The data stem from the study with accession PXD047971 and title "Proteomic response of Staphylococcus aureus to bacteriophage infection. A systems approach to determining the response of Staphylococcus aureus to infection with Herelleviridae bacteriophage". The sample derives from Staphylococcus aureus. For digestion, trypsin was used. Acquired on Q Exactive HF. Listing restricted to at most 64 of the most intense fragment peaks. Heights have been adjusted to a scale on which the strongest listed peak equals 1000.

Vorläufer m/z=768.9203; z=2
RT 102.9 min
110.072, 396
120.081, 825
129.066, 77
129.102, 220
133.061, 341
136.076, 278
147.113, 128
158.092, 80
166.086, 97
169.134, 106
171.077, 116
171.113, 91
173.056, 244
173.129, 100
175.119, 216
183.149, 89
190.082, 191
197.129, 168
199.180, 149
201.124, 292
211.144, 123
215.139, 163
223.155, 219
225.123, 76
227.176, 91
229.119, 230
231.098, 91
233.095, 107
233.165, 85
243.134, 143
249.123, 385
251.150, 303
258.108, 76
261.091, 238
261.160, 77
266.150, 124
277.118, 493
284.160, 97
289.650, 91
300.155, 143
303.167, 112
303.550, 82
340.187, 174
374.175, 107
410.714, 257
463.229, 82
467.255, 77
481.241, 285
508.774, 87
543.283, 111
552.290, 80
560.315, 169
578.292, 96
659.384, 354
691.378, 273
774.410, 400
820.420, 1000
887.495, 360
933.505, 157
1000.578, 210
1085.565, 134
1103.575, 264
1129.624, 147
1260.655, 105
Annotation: 110.072 [H immonium], 133.061 [y1], 173.056 [y2-NH3], 190.082 [y2], 223.155 [a2], 251.150 [b2], 303.167 [y3], 340.187 [internal-EPL], 410.714 [b7++], 463.229 [b4-H2O], 467.255 [b8++], 481.241 [b4], 508.774 [b9-H2O++], 552.290 [b10-H2O++], 578.292 [b5], 691.378 [b6], 820.420 [b7], 933.505 [b8], 1103.575 [b10-H2O]
Candidate: HITEPLELTSLLGN (0.99)
Modified residues: none
Monoisotopic mass: 1535.8195 Da
Error: +4.2 ppm
Bond coverage: 9 of 13
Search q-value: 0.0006
Specificity: one end was not made by the enzyme
Stretches of unproven order: H1-I2, T3-E4, T9-L11